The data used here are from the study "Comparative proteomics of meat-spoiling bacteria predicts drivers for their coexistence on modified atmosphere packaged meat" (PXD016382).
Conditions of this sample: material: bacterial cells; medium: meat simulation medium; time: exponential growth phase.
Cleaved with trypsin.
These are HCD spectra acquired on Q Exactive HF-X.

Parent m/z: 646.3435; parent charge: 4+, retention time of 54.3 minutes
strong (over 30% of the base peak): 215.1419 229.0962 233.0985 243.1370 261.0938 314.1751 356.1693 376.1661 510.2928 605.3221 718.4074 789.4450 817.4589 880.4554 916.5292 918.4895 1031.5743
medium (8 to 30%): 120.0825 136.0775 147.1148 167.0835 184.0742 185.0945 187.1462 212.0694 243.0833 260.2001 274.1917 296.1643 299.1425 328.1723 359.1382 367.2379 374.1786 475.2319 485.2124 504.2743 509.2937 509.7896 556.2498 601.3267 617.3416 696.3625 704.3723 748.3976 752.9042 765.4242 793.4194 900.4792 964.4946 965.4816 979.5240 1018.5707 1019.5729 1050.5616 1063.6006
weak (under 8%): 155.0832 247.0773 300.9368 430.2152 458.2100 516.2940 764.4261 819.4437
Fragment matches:
mz,ion
147.11,y1
504.27,y4
601.33,y5
748.40,y6
247.08,b2
696.36,b12++
752.90,b13++
120.08,imm(F)
Best hit: DMLLNKPIHDVDIATSAFPEEVK, probability 90%
PTMs: none
Monoisotopic mass: 2581.3098 Da
Bond coverage: 7 of 22
Observed mass: 2581.345 Da
Probably mixed in: EMLEALTDEIK (2+), giving y2 260.20, b2 261.09, b3 374.18, y5 605.32, y6 718.41, y7 789.45, y8 918.49, y9 1031.57